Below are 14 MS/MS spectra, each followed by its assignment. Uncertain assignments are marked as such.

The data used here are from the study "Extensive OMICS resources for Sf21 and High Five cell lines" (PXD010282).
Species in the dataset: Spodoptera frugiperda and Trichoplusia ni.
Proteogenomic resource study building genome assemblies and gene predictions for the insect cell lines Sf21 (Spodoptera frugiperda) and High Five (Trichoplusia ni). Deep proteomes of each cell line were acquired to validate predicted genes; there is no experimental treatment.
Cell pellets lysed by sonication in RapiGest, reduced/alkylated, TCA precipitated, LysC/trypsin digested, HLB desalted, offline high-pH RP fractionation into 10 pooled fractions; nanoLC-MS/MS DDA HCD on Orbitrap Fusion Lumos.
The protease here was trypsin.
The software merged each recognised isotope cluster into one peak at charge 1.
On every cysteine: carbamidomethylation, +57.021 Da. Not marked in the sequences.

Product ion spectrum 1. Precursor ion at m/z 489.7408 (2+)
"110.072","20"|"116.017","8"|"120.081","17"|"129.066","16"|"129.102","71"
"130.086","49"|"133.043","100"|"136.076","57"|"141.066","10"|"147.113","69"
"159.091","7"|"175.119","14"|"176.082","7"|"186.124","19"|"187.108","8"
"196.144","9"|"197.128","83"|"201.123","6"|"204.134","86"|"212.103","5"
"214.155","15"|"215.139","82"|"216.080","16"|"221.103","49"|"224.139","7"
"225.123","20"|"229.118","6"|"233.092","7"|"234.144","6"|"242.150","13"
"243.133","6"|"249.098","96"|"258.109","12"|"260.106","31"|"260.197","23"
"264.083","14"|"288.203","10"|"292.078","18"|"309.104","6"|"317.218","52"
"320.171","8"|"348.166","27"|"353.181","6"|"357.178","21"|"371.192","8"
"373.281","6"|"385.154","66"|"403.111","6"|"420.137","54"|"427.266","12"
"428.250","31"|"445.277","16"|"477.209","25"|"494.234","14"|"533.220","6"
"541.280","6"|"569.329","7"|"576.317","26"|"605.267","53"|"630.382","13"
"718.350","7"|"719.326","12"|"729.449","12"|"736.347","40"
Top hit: ELCMQIGK [confident]
Calculated monoisotopic mass: 977.4674 Da
Precursor neutral mass: 977.467 Da
Residues the ladder does not order: E1-L2
Peak assignments:
129.102: y1-H2O
130.086: y1-NH3
133.043: immonium C(cam)
147.113: y1
186.124: y2-H2O
187.108: y2-NH3
204.134: y2
215.139: a2
225.123: b2-H2O
243.133: b2
317.218: y3
385.154: b3-H2O
420.137: internal CMQ
427.266: y4-H2O
428.250: y4-NH3
445.277: y4
533.220: internal LCMQ
576.317: y5
719.326: y6-NH3
736.347: y6

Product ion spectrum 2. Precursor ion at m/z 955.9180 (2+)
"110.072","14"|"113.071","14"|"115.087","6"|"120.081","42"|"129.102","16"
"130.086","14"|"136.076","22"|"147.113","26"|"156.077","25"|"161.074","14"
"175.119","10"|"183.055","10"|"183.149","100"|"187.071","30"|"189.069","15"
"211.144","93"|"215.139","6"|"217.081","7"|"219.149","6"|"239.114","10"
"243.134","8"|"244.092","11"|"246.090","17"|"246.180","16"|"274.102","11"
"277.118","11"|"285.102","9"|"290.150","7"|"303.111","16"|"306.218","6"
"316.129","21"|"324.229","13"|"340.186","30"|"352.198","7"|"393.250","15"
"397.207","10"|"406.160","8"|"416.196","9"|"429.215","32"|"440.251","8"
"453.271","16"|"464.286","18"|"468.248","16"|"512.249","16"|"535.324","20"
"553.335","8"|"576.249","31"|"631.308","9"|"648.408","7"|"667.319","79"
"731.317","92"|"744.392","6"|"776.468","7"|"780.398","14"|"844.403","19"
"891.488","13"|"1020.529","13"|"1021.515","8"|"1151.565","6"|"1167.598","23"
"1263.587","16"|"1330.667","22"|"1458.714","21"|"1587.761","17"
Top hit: unidentified
Precursor neutral mass: 1909.821 Da

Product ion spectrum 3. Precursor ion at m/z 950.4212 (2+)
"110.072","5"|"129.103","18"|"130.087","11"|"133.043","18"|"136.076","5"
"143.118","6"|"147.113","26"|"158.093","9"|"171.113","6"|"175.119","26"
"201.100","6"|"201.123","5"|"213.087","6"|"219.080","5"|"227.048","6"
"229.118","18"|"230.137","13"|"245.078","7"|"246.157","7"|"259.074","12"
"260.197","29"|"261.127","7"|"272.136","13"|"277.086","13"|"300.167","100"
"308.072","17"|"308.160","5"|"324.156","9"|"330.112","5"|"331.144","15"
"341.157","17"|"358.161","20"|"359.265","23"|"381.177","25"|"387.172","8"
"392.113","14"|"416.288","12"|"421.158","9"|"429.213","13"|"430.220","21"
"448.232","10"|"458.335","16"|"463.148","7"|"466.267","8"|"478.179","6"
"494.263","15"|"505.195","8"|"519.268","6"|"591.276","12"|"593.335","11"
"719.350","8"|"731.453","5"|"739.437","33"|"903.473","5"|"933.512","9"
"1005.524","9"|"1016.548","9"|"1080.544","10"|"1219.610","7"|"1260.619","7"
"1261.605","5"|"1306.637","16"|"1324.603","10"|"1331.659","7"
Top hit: no reliable match
Precursor neutral mass: 1898.828 Da

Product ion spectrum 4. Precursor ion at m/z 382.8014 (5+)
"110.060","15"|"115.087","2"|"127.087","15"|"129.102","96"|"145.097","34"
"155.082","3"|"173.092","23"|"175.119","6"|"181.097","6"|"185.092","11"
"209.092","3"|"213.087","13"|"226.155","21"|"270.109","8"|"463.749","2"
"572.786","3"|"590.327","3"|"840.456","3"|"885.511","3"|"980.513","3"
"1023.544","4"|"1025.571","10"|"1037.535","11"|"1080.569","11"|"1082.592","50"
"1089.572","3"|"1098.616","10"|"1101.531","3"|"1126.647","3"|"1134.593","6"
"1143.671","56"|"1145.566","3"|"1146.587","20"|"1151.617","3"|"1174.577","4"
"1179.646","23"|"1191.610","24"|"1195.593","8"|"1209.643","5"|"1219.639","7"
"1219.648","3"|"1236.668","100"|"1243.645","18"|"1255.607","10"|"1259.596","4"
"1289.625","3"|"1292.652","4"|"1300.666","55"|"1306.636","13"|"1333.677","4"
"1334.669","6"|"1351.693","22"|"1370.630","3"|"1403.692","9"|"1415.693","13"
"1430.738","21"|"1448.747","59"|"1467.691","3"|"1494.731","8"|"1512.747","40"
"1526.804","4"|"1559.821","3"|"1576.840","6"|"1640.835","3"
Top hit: unidentified
Precursor neutral mass: 1908.971 Da

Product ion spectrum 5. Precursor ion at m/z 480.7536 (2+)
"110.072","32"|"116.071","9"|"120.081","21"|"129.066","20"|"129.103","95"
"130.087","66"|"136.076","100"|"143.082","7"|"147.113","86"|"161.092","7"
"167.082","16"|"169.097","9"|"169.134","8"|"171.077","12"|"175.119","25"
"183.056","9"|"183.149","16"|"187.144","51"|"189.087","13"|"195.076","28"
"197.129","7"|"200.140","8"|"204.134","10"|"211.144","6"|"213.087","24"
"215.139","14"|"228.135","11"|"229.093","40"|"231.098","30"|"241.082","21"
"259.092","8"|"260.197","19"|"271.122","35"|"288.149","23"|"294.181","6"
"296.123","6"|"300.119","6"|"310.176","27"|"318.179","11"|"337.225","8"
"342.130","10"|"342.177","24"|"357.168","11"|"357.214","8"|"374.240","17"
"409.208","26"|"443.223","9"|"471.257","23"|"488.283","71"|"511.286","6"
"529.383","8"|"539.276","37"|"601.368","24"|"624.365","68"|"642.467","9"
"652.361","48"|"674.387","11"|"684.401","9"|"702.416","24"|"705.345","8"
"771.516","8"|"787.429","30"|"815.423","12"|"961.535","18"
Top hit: EETINNIK [confident]
Calculated monoisotopic mass: 959.4924 Da
Precursor neutral mass: 959.493 Da
Residues the ladder does not order: none
Peak assignments:
129.103: y1-H2O
130.087: y1-NH3
147.113: y1
231.098: a2
241.082: b2-H2O
259.092: b2
260.197: y2
342.130: b3-H2O
342.177: internal INN
357.214: y3-NH3
374.240: y3
443.223: internal TINN
471.257: y4-NH3
488.283: y4
601.368: y5
684.401: y6-H2O
702.416: y6

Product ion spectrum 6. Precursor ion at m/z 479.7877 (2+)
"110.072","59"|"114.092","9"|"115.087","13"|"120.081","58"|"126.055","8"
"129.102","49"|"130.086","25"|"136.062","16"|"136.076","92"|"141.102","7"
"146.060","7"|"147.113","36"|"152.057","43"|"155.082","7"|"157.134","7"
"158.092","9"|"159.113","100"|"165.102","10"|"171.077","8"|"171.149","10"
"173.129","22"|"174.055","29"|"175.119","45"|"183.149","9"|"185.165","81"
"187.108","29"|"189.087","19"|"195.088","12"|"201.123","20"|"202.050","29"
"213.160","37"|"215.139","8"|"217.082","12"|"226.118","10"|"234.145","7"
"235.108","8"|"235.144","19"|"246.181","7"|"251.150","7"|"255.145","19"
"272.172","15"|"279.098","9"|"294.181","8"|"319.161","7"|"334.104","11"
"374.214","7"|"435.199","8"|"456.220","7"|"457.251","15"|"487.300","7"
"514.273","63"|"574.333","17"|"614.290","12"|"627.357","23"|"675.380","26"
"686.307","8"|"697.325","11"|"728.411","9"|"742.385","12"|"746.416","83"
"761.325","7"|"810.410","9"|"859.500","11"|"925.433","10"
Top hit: VLATSLAQR [confident]
Calculated monoisotopic mass: 957.5607 Da
Precursor neutral mass: 957.561 Da
Residues the ladder does not order: A7-Q8
Peak assignments:
158.092: y1-NH3
175.119: y1
185.165: a2
213.160: b2
374.214: y3
487.300: y4
574.333: y5
675.380: y6
728.411: y7-H2O
746.416: y7
859.500: y8

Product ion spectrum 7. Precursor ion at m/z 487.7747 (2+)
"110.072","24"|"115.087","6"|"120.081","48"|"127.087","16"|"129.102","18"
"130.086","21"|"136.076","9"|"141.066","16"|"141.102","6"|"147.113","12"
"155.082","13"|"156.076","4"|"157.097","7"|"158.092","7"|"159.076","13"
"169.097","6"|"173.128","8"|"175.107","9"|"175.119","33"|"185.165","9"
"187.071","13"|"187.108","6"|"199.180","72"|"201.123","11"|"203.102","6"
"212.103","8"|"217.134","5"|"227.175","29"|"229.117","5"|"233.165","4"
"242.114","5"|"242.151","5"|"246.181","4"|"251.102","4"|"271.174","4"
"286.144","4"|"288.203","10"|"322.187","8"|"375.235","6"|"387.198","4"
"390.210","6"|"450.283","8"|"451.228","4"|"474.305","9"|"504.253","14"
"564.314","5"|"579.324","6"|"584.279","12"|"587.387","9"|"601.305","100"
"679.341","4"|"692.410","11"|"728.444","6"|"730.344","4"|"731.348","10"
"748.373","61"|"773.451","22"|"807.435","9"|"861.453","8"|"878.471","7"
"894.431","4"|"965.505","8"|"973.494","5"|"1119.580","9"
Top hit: LIFPNSQR [confident]
Calculated monoisotopic mass: 973.5345 Da
Precursor neutral mass: 973.535 Da
Residues the ladder does not order: S6-Q7
Peak assignments:
120.081: immonium F
158.092: y1-NH3
175.119: y1
199.180: a2
212.103: internal PN
227.175: b2
390.210: y3
504.253: y4
584.279: y5-NH3
601.305: y5
731.348: y6-NH3
748.373: y6
861.453: y7

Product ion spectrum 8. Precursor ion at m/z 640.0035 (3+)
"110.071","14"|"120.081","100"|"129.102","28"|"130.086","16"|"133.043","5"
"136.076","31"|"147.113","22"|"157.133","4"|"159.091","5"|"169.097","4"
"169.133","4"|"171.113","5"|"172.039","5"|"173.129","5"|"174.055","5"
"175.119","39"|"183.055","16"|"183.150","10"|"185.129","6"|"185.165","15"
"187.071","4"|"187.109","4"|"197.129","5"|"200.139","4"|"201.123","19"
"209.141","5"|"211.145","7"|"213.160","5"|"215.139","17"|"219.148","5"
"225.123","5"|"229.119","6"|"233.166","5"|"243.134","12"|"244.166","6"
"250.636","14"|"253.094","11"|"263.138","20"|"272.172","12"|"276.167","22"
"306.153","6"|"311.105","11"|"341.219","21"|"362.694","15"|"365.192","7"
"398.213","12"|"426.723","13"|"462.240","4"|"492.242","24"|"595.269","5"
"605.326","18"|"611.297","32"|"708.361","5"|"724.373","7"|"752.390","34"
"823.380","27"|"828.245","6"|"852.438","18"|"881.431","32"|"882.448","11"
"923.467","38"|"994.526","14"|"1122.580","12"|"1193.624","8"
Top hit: no reliable match
Precursor neutral mass: 1916.989 Da

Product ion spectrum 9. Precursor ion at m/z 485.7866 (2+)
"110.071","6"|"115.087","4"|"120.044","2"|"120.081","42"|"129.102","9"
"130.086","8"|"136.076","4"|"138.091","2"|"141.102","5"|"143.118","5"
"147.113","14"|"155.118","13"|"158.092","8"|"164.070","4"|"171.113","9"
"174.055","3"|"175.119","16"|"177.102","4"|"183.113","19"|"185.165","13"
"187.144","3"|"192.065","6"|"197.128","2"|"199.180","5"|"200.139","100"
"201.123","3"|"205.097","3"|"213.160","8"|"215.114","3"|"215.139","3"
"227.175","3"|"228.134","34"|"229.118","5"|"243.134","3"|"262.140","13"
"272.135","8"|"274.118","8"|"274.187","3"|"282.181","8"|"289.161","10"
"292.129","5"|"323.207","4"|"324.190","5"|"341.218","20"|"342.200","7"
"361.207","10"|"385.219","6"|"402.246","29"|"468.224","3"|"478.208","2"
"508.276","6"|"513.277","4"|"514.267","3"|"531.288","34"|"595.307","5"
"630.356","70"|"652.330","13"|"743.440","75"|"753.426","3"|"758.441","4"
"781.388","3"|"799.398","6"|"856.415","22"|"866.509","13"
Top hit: NLLVELGGR [probable]
Calculated monoisotopic mass: 969.5607 Da
Precursor neutral mass: 969.559 Da
Residues the ladder does not order: N1-L2
Peak assignments:
143.118: internal LG-CO
158.092: y1-NH3
171.113: internal LG
175.119: y1
185.165: internal LV-CO
199.180: internal LL-CO
200.139: a2
201.123: internal VE-CO
213.160: internal LV
215.114: y2-NH3
215.139: internal EL-CO
227.175: internal LL
228.134: b2
229.118: internal VE
243.134: internal EL
272.135: y3-NH3
289.161: y3
323.207: b3-H2O
324.190: b3-NH3
341.218: b3
342.200: internal LVE
385.219: y4-NH3
402.246: y4
513.277: y5-H2O
514.267: y5-NH3
531.288: y5
630.356: y6
743.440: y7

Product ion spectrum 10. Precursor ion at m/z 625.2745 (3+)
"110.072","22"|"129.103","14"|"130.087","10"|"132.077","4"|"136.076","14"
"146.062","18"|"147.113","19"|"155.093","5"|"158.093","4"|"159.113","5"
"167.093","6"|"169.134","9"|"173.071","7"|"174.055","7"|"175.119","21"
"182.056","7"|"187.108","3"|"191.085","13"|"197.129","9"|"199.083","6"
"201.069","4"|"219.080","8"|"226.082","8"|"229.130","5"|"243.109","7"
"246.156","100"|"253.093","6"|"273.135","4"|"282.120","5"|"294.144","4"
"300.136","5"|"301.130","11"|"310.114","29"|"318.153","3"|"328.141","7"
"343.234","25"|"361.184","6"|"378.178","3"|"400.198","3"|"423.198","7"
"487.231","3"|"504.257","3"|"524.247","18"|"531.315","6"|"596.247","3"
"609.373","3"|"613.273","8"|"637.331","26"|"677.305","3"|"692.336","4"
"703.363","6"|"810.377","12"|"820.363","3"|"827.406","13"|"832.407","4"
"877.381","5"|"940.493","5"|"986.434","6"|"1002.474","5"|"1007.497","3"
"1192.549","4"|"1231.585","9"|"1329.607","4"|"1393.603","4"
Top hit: no peptide assigned
Precursor neutral mass: 1872.802 Da

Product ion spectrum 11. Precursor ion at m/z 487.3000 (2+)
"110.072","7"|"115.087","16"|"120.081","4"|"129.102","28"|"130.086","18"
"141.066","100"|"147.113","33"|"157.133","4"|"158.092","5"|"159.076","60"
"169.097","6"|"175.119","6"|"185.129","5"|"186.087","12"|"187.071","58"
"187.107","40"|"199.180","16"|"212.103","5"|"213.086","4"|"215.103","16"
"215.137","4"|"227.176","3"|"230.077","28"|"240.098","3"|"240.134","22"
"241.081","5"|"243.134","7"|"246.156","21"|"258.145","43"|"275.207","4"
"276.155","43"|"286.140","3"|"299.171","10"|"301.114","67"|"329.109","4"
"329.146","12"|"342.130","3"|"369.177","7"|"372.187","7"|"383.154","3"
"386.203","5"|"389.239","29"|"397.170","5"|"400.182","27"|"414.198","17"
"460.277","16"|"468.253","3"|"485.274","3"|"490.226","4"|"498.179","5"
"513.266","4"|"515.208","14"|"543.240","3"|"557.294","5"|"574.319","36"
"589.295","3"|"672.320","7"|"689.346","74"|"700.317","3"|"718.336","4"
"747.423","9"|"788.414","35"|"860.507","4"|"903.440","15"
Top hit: none found
Precursor neutral mass: 972.585 Da

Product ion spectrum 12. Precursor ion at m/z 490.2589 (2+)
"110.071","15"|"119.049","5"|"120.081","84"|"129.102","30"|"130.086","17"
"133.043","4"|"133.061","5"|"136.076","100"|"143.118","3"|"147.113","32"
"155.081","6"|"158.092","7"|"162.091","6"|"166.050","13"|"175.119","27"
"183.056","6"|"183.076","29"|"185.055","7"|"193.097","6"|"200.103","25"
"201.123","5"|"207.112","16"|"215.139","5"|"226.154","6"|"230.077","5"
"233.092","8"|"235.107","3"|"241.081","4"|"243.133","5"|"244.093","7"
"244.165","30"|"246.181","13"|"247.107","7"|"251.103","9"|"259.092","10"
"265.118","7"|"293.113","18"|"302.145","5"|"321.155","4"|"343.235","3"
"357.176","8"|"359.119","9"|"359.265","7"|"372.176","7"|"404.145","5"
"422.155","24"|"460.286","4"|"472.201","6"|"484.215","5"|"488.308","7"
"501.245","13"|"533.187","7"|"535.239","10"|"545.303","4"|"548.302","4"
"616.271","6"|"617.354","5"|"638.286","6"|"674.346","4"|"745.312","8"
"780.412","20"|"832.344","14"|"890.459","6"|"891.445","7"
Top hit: AQYEELVK [confident]
Calculated monoisotopic mass: 978.5022 Da
Precursor neutral mass: 978.503 Da
Residues the ladder does not order: A1-Q2
Peak assignments:
129.102: y1-H2O
130.086: y1-NH3
136.076: immonium Y
147.113: y1
183.076: b2-NH3
200.103: b2
246.181: y2
359.265: y3
372.176: internal EEL
404.145: internal YEE-H2O
422.155: internal YEE
488.308: y4
535.239: internal YEEL
617.354: y5
780.412: y6
890.459: y7-H2O
891.445: y7-NH3

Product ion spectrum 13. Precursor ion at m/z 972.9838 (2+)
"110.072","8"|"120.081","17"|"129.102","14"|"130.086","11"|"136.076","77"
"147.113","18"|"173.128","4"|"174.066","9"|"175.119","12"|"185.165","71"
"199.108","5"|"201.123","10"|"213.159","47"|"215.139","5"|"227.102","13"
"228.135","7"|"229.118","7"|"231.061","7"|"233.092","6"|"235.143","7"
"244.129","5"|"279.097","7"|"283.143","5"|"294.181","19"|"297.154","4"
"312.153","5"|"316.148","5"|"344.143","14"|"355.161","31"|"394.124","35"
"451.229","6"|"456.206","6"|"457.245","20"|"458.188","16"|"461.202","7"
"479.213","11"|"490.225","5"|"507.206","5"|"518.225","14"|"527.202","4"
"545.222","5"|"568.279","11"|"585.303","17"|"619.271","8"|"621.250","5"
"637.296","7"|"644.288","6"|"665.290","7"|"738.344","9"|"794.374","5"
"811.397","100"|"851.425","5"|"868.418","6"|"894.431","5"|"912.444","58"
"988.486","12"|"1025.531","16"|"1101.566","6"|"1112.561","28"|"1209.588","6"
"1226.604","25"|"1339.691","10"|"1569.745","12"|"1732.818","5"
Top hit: unknown
Precursor neutral mass: 1943.953 Da

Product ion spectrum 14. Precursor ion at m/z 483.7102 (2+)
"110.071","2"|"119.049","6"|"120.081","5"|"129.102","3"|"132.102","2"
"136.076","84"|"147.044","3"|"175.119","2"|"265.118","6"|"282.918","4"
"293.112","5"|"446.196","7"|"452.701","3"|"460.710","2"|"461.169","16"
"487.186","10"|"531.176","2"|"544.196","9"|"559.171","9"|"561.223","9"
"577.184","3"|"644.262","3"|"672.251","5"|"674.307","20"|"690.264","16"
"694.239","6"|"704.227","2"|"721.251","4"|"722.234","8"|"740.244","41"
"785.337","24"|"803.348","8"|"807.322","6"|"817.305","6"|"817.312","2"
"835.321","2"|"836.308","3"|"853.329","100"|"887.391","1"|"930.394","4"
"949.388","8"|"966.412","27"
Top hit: unassigned
Precursor neutral mass: 965.406 Da